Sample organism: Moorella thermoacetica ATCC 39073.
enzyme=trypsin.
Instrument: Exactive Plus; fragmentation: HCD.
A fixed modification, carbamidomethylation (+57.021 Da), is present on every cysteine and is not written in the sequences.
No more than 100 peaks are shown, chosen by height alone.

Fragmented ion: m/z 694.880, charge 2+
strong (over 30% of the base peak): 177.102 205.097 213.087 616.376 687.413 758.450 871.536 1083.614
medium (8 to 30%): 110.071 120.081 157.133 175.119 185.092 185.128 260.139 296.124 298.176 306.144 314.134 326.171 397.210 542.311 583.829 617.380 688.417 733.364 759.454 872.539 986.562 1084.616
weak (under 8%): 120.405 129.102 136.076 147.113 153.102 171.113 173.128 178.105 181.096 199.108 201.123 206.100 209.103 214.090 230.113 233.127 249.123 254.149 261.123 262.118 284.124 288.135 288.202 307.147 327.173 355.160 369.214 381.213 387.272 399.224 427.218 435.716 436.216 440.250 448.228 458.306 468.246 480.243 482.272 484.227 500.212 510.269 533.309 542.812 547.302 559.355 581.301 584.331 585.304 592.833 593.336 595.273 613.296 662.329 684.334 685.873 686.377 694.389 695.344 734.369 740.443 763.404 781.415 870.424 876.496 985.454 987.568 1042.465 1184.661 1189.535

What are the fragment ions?
y1 +R at 175.119, y2 +I at 288.202, y3 +V at 387.272, y4 +A at 458.306, y5 +T at 559.355, y6 +G at 616.376, y7 +A at 687.413, y8 +A at 758.450, y9 +I at 871.536, y10 +D at 986.562, y11 +P at 1083.614, y11^2 at 542.311, y12 +T at 1184.661, y12^2 at 592.833, b2 +GF at 205.097, b3 +T at 306.144, y8-H2O at 740.443, y11-H2O^2 at 533.309, y12-H2O^2 at 583.829, b3-H2O at 288.135, b5-H2O at 500.212, b6-H2O at 613.296, b7-H2O at 684.334, a2 at 177.102, parent-H2O^2 at 685.873, AV internal at 171.113, TP-H2O internal at 181.096, PD-CO internal at 185.092, TP internal at 199.108, PD internal at 213.087, AGT internal at 230.113, FT internal at 249.123, TPD-H2O internal at 296.124, TPD internal at 314.134, PDI internal at 326.171, PDIA internal at 397.210, TPDI internal at 427.218, PDIAA internal at 468.246, imm. F at 120.081, a2+i at 178.105, b2+i at 206.100, PD internal+i at 214.090, b3+i at 307.147, PDI internal+i at 327.173, y11^2+i at 542.812, y12-H2O^2+i at 584.331, y12^2+i at 593.336, y6+i at 617.380, parent-H2O^2+i at 686.377, y7+i at 688.417, y8+i at 759.454, y9+i at 872.539, y10+i at 987.568, y11+i at 1084.616

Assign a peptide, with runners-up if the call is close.
GFTPDIAAGTAVIR, probability 99%
Probably mixed in: ALSTHALSIFGDHADVMAAR/3 at m/z 695.02, with b2 at 185.128, b5 at 510.269, y5 at 547.302, b6 at 581.301, y6 at 662.329, b7 at 694.389, y7 at 733.364, b8 at 781.415, y8 at 870.424, y9 at 985.454, y10 at 1042.465, y11 at 1189.535